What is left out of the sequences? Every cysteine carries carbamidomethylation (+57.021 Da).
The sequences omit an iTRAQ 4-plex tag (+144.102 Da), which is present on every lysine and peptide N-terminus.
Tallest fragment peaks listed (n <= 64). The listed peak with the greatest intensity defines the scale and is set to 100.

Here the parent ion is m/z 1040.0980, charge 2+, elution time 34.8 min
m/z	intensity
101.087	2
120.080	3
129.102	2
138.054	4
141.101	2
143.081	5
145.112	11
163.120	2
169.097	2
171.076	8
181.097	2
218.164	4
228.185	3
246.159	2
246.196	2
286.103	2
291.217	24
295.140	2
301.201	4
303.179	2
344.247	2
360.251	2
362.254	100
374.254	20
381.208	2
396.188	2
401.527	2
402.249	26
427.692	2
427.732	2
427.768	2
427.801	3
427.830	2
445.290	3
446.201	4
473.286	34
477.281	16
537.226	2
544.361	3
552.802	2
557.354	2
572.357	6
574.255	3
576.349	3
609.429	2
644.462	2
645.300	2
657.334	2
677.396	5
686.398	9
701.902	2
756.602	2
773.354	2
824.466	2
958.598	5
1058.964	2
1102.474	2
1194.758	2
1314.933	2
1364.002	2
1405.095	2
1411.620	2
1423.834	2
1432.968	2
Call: TGVAVNKPAEFTVDAK
How sure: 0.99
Alternatives: none found
Elemental formula: C85[13C]9H155N22[15N]3O27 | Monoisotopic mass: 2078.1737 Da | Mass error: +3.7 ppm | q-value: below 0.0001 | Precursor neutral mass: 2078.181 Da | Stretches of unproven order: P8-E10
Explained peaks: 120.080 immonium F, 141.101 PA-CO internal, 169.097 PA internal, 218.164 a1, 246.159 b1, 291.217 y1, 303.179 b2, 362.254 y2, 374.254 a3, 402.249 b3, 445.290 a4, 473.286 b4, 477.281 y3, 544.361 a5, 557.354 AVNK internal, 572.357 b5, 576.349 y4, 677.396 y5, 686.398 b6, 701.902 b11^2, 824.466 y6, 958.598 b7

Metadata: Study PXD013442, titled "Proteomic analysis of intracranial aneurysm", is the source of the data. The sample is from Homo sapiens. Recorded for this sample: material: brain vessel tissue; groups in itraq mix: control and three intracranial aneurysm subgroups (pooled). Cleavage enzyme: trypsin. Instrument: LTQ Orbitrap (fragmentation by HCD).